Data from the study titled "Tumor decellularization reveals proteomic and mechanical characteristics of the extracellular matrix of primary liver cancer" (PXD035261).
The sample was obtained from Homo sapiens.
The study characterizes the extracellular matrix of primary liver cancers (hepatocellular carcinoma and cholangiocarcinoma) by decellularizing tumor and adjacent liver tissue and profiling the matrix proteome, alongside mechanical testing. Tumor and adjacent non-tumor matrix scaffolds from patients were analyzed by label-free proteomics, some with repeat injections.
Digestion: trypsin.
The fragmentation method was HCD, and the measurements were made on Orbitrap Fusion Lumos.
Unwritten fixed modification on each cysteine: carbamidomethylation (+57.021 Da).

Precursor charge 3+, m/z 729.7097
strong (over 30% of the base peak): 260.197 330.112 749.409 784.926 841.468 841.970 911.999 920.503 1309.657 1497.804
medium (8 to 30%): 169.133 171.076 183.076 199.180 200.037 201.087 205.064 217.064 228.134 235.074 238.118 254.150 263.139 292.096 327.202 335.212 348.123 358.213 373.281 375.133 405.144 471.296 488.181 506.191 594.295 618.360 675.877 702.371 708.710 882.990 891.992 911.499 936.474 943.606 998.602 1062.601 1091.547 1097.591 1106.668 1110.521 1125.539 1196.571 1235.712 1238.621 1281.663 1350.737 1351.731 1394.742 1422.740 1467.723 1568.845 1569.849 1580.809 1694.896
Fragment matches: 260.20 = y2, 373.28 = y3, 943.61 = y8, 1106.67 = y9, 1235.71 = y10, 618.36 = y10(2+), 1350.74 = y11, 675.88 = y11(2+), 1497.80 = y12, 749.41 = y12(2+), 1568.85 = y13, 784.93 = y13(2+), 841.47 = y14(2+), 891.99 = y15(2+), 920.50 = y16(2+), 201.09 = b2, 348.12 = b3, 405.14 = b4, 506.19 = b5, 882.99 = y15-18(2+), 911.50 = y16-18(2+), 183.08 = b2-18, 330.11 = b3-18, 488.18 = b5-18, 205.06 = int(M[Oxidation]G), 217.06 = int(SM[Oxidation]-18), 235.07 = int(SM[Oxidation]), 292.10 = int(SM[Oxidation]G), 358.21 = int(PFL), 471.30 = int(PFLI), 841.97 = y14(2+) iso1, 912.00 = y16-18(2+) iso1, 1351.73 = y11 iso1, 1569.85 = y13 iso1
Candidate sequences:
1. [Acetyl]-ASM[Oxidation]GTLAFDEYGRPFLIIK: 99%
Modified residues: acetylation on the N-terminus and oxidation on M3
Formula: C101H155N23O29S
Calculated monoisotopic mass: 2186.1082 Da
Share of listed intensity explained: 67%
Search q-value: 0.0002
From protein: T-complex protein 1 subunit epsilon (CCT5, P48643)
Organism: Homo sapiens
Measured neutral mass: 2186.107 Da
Residues whose order the peaks leave open: A1-S2, G12-L16, I18-K19